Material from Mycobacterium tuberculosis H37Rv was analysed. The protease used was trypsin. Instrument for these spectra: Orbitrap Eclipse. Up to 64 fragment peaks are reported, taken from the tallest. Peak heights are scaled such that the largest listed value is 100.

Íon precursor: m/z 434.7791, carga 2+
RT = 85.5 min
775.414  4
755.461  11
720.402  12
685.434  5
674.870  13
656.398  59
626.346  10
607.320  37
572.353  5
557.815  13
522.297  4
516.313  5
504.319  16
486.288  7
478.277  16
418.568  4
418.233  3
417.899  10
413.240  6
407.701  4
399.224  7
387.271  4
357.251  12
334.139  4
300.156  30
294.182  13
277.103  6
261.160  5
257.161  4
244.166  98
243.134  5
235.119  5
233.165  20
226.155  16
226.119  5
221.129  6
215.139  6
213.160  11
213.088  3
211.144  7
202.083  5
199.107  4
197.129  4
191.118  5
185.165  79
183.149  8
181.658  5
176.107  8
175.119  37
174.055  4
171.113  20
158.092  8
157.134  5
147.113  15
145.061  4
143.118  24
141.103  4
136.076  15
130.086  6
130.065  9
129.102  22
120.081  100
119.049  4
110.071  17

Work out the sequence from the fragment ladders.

The precursor has m/z 434.7791 and charge 2+, which gives a neutral mass of 867.544 Da.

y series | from C-terminus | start H2O + H+ (19.018):
y1 147.113: +128.095 = K
y2 244.166: +97.053 = P
y3 357.251: +113.085 = L/I
y4 486.288: +129.037 = E
y6 656.398: +170.110 = possibly A + V, or G + L/I (order not shown)
y7 755.461: +99.063 = V
Subtracting the last y ion from MH+: 113.09 = L/I

Reading, N- to C-terminus: LV[170.110 Da]ELPK (unresolved stretches are given as masses). L = Leu or Ile.

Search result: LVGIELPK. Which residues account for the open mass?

170.110 Da is GI, whose residues add up to 170.106.
Calculated mass 867.543 Da; observed 867.544 Da.

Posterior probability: 99%
Fragment ions:
147.113,y1
244.166,y2
357.251,y3
486.288,y4
656.398,y6
755.461,y7
213.160,b2
129.102,y1-H2O
130.086,y1-NH3
226.155,y2-H2O
185.165,a2
300.156,int. GIE
399.224,int. VGIE
413.240,int. GIEL